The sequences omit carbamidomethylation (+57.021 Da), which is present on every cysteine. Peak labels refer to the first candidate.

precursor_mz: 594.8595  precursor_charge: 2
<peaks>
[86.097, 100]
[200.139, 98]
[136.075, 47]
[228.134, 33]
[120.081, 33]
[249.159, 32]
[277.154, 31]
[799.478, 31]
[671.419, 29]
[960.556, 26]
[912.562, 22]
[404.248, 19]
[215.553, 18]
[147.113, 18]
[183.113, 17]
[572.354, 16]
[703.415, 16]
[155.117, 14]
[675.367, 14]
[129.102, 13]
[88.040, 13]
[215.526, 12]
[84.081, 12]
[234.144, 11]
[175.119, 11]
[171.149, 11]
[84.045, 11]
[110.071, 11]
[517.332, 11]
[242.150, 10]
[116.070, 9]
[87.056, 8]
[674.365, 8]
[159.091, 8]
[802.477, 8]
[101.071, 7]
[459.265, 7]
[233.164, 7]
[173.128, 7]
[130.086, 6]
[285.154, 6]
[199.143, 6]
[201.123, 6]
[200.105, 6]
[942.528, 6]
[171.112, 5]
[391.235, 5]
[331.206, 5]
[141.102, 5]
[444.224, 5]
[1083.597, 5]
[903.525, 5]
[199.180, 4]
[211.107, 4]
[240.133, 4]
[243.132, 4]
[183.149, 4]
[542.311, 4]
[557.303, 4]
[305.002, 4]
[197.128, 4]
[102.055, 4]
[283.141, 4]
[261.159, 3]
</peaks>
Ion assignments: 175.119 y(1) +R, 331.206 y(3) +GV, 459.265 y(4) +Q, 572.354 y(5) +L, 671.419 y(6) +V, 799.478 y(7) +Q, 912.562 y(8) +I, 277.154 b(2) +YI, 249.159 a(2), 285.154 internal-QGV, 84.045 imm Q-NH3, 86.097 imm L/I, 101.071 imm Q, 136.075 imm Y
Match: YIIQVLQGVR (high, 99%)
PTMs: none; Error: +1.5 ppm; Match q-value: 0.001; Observed mass: 1187.704 Da; Residues whose order the peaks leave open: Y1-I2, G8-V9

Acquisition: The proteins had been digested by trypsin. Mass spectrometer: Q Exactive HF-X. Fragmentation method: HCD.